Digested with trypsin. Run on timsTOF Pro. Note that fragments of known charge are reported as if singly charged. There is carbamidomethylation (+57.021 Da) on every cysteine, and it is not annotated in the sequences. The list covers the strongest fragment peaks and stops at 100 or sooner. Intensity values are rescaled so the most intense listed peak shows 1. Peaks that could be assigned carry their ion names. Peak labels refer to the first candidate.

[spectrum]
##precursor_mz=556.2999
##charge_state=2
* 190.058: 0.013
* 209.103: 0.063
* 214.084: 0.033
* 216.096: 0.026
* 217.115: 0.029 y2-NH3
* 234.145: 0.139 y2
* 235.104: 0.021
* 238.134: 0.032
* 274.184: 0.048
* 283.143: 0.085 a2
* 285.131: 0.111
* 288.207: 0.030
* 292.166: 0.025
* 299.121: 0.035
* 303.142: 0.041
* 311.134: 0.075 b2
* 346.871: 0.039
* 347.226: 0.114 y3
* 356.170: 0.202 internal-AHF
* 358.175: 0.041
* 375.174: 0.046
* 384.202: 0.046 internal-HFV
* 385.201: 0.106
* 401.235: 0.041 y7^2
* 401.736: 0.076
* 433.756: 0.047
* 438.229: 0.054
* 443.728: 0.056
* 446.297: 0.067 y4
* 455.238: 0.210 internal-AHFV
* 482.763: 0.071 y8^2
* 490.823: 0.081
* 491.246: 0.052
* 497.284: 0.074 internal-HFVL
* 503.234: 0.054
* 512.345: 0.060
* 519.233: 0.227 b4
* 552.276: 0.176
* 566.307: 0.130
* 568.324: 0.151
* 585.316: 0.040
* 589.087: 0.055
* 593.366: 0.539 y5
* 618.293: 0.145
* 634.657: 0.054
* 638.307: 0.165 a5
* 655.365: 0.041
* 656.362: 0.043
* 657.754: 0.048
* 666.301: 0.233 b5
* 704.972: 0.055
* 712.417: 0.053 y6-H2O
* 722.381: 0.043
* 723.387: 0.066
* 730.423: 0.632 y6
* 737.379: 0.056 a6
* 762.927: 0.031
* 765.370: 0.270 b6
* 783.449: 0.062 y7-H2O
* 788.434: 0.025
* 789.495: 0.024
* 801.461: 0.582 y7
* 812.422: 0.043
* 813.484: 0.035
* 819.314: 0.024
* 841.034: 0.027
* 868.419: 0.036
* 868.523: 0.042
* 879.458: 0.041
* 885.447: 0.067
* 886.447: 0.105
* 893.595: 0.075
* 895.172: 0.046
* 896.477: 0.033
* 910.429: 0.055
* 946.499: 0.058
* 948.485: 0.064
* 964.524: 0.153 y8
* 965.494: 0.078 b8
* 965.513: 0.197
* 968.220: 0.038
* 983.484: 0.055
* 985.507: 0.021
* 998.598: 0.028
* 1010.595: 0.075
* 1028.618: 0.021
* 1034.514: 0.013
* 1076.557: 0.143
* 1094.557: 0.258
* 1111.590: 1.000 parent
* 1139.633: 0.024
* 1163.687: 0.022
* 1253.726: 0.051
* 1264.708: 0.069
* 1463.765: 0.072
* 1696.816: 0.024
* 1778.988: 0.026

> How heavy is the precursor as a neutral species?
First m/z − 1.00728, then × 2: 1110.585 Da.

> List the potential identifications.
FYAHFVLSK
Confidence: 0.99

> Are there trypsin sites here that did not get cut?
Missed cleavages: none.

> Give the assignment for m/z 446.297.
That peak, m/z 446.297, is y4: the last 4 residues (VLSK), charge 1+.

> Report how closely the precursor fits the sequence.
Error in ppm: -0.9 (calculated m/z 556.3004).

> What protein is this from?
Double-strand-break repair protein rad21 homolog (Rad21, Q61550), residues 2 to 10.